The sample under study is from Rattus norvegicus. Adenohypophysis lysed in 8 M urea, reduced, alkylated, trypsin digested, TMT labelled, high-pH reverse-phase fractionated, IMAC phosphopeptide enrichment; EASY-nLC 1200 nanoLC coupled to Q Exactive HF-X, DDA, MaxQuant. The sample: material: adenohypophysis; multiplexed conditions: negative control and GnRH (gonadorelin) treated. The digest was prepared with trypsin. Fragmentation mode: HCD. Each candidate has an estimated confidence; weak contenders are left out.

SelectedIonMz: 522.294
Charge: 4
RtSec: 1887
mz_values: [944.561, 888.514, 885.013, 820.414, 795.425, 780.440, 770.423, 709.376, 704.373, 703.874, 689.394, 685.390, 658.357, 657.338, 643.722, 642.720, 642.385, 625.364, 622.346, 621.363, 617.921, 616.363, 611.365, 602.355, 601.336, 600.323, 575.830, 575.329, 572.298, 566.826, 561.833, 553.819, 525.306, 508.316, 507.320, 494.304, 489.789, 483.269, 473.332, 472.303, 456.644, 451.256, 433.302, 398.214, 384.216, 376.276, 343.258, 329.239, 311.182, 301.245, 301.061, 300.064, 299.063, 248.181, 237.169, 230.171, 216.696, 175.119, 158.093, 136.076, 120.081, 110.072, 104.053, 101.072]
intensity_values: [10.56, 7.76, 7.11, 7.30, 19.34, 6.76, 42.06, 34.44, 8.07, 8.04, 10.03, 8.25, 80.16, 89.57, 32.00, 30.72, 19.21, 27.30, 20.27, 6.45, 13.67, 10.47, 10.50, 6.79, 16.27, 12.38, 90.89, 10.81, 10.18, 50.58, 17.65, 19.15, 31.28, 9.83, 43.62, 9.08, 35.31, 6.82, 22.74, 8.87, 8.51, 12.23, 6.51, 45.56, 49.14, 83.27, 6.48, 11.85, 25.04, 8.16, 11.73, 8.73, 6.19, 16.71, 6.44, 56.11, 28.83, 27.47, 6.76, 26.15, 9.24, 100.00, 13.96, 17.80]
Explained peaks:
376.276	y1+ +K(tmt)
507.320	y2+ +M
622.346	y3+ +D
709.376	y4+ +S
489.789	b4++
525.306	b5++ +A
575.830	b6++ +T
625.364	b7++ +V
689.394	b8++ +Q
820.414	y5-NH3+
566.826	b6-H2O++
616.363	b7-H2O++
101.072	imm Q
104.053	imm M
120.081	imm F
230.171	tag ion
Sequence: (tmt)-K(tmt)FEDATVQSDMK(tmt) (prob. 0.99)
Modified residues: a TMT 6/10/11-plex tag on the N-terminus, a TMT 6/10/11-plex tag on K1 and a TMT 6/10/11-plex tag on K12
Calculated monoisotopic mass: 2085.1385 Da
Intensity explained: 36%
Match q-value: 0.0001
Protein match: Heat shock-related 70 kDa protein 2 (Hspa2, P14659)
Taxon: Rattus norvegicus
Precursor neutral mass: 2085.147 Da
Order not fixed by the main ion series: K1-D4